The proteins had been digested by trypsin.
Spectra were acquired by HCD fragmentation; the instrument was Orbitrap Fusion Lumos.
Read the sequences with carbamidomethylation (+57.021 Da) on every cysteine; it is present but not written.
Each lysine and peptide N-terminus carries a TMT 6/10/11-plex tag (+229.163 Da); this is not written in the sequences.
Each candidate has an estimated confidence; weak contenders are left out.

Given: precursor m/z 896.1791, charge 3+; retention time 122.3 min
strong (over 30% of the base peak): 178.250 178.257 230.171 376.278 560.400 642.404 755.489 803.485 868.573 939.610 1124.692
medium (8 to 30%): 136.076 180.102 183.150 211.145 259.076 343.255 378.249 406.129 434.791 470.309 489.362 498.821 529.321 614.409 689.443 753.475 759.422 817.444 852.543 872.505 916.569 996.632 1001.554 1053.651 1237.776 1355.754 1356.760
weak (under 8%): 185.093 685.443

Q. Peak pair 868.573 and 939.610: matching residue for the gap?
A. Here the gap is 71.037, a match for alanine (A) with its residue mass of 71.037.

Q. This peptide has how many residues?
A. The peptide has 21 residues.

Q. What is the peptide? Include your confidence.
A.
1. LGEILIAGGALM[Oxidation]EEQLNEALK - near certain, 99%

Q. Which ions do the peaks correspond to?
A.
376.278 y1+
489.362 y2+
560.400 y3+
689.443 y4+
803.485 y5+
916.569 y6+
817.444 y12++
343.255 b1+
529.321 b3+
642.404 b4+
755.489 b5+
868.573 b6+
939.610 b7+
996.632 b8+
1053.651 b9+
1124.692 b10+
1237.776 b11+
614.409 a4+
406.129 M[Oxidation]EE internal
230.171 tag ion

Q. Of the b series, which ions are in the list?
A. b1, b3, b4, b5, b6, b7, b8, b9, b10 and b11.

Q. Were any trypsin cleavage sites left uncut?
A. No.